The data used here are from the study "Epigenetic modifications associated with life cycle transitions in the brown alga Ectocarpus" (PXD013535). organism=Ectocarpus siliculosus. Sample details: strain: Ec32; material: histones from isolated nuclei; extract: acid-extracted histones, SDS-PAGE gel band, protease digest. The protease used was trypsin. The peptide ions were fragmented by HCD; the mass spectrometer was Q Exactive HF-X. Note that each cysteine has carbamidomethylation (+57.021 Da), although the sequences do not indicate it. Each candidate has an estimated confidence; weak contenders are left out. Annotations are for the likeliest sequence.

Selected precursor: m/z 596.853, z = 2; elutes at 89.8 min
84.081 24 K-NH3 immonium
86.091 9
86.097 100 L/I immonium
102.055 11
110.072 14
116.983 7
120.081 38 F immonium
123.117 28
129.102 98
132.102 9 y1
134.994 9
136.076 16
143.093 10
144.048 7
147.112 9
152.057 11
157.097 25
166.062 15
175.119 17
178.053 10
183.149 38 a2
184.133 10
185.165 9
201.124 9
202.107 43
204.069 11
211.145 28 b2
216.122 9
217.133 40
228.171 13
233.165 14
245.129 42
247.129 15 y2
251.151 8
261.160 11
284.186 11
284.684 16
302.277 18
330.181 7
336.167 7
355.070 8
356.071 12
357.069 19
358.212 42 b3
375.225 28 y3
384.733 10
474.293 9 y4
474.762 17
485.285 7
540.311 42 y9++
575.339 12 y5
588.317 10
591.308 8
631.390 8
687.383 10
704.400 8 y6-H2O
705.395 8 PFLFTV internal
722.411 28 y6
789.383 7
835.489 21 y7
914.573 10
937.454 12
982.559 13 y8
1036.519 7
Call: IPFLFTVKDL (very strong)
Modifications: none
Chemical formula: C60H93N11O14
Calculated mass: 1191.6903 Da
Matched intensity: 39%
Backbone bonds with an ion: 9 of 9
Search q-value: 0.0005
Protein: Manganese stabilising protein (PsbO, D8LG03)
Taxon: Ectocarpus siliculosus
Neutral mass: 1191.691 Da
Termini: one end was not made by the enzyme
Residues whose order the peaks leave open: none